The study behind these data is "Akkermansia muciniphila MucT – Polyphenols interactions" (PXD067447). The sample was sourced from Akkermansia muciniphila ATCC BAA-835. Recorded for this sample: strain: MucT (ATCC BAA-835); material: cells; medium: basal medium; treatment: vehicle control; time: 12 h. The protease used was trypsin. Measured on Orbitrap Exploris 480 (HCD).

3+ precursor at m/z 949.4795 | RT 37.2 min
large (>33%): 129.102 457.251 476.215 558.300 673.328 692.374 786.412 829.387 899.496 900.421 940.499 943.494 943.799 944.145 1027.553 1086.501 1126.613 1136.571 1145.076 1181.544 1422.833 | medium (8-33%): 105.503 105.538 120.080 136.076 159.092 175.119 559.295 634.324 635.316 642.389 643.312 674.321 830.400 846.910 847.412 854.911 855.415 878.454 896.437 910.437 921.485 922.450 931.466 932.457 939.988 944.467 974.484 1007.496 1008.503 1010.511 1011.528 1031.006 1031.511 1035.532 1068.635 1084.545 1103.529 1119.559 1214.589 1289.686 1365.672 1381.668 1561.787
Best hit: [Gln->pyro-Glu]-QPSDRYVAWKAGSQYVQLLDTPANR
Assignment confidence: very strong, 99%
Could also be: none in contention
Mods: cyclisation to pyroglutamate on the N-terminus; Theoretical neutral mass: 2845.4147 Da; Explained intensity: 48%; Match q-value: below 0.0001; Protein: Tetratricopeptide TPR_2 repeat protein (Amuc_0544, B2UP12); Measured neutral mass: 2845.417 Da
Fragment matches: imm(Y) = 136.076, imm(W) = 159.092, y1 = 175.119, y4 = 457.251, y5 = 558.300, y6 = 673.328, y7 = 786.412, b7 = 829.387, y8 = 899.496, b8 = 900.421, b16(2+) = 910.437, prec-NH3(3+) = 943.799, y9 = 1027.553, b18(2+) = 1031.006, b18(2+) 13C = 1031.511, b9 = 1086.501, y10 = 1126.613, b20(2+) = 1145.076, b10 = 1214.589, y11 = 1289.686, y14 = 1561.787